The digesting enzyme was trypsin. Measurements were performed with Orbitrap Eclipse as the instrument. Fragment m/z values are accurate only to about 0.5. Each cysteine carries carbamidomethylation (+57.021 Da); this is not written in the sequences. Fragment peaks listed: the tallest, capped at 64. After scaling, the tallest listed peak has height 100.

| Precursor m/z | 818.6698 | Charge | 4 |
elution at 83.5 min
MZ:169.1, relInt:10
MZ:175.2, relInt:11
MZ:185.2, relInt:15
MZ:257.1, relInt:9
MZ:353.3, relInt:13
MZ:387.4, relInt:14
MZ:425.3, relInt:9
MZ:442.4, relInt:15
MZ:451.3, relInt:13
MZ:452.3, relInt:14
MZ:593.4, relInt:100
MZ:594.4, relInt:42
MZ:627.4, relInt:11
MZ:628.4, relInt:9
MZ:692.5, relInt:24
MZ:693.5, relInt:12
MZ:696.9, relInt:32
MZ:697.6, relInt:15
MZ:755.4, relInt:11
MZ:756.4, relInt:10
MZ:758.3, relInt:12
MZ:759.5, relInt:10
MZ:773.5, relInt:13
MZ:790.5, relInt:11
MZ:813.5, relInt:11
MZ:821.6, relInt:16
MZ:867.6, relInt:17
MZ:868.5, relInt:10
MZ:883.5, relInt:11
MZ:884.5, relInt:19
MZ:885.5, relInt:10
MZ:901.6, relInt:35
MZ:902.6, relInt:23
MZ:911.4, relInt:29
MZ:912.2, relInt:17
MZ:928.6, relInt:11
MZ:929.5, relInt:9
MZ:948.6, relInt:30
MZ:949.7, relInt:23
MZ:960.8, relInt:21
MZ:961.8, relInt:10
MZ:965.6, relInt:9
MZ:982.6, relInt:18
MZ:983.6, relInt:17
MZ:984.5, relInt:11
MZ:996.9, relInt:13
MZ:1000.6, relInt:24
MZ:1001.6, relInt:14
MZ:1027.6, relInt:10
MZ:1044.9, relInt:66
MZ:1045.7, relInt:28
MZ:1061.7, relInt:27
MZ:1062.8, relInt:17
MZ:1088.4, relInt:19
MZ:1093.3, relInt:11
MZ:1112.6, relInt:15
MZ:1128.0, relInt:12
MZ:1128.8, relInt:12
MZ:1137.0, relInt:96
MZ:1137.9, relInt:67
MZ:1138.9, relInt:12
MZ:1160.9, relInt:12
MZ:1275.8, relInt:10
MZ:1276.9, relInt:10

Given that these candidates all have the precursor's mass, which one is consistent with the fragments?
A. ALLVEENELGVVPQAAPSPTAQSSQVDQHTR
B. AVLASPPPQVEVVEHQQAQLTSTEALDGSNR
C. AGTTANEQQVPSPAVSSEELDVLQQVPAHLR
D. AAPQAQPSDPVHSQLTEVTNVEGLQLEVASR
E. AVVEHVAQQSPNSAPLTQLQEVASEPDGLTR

(C)

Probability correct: 99%
Interpreted peaks: y1 (175.2) | y3 (425.3) | y5 (593.4) | y5 iso1 (594.4) | b7-H2O (627.4) | y6 (692.5) | y6 iso1 (693.5) | y19^3 (696.9) | b8-H2O (755.4) | b8 (773.5) | b17^2 (813.5) | y15^2 (867.6) | b9-H2O (883.5) | b9-NH3 (884.5) | b9-NH3 iso1 (885.5) | b9 (901.6) | b9 iso1 (902.6) | y16^2 (911.4) | y8 (948.6) | y8 iso1 (949.7) | y17^2 (960.8) | b10-H2O (982.6) | b10 (1000.6) | b10 iso1 (1001.6) | y19^2 (1044.9) | y9 (1061.7) | y9 iso1 (1062.8) | y20^2 (1088.4) | y21^2 (1137.0) | y10 (1160.9) | y11 (1275.8) | y11 iso1 (1276.9)